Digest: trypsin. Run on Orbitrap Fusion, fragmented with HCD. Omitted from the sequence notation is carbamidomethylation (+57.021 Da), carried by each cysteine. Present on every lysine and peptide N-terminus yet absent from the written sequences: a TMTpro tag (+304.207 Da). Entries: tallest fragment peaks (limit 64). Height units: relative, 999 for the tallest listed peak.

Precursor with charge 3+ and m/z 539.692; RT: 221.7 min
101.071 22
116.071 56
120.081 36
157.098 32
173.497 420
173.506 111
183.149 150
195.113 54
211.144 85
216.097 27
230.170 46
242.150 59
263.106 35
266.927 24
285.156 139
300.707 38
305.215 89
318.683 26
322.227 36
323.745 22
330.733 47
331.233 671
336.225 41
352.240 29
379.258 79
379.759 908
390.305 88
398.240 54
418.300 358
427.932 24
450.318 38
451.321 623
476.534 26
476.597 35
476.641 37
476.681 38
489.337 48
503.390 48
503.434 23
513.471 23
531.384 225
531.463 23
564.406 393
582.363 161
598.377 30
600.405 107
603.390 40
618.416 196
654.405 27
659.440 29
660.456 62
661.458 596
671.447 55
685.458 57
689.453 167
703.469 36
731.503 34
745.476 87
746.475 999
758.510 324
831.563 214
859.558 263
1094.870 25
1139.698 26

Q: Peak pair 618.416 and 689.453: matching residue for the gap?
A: Gap: 71.037 | Match: alanine (A) | Residue mass: 71.037

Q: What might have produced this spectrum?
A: LISAGLPPLK [0.99]

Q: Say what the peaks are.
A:
y1+ 451.321
y2+ 564.406
y3+ 661.458
y3++ 331.233
y4+ 758.510
y4++ 379.759
b1+ 418.300
b2+ 531.384
b3+ 618.416
b4+ 689.453
b5+ 746.475
b6+ 859.558
b3-H2O+ 600.405
b4-H2O+ 671.447
a1+ 390.305
a2+ 503.390
a6+ 831.563
int. LP-CO 183.149
int. PP 195.113
int. LP 211.144
int. SAG 216.097
int. AGL 242.150
whole tag 305.215

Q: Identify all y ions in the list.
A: y1, y2, y3 and y4.

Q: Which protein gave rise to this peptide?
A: ATP-dependent RNA helicase DHX15 (Dhx15, O35286), residues 69 to 78.

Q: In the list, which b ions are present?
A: b1, b2, b3, b4, b5 and b6.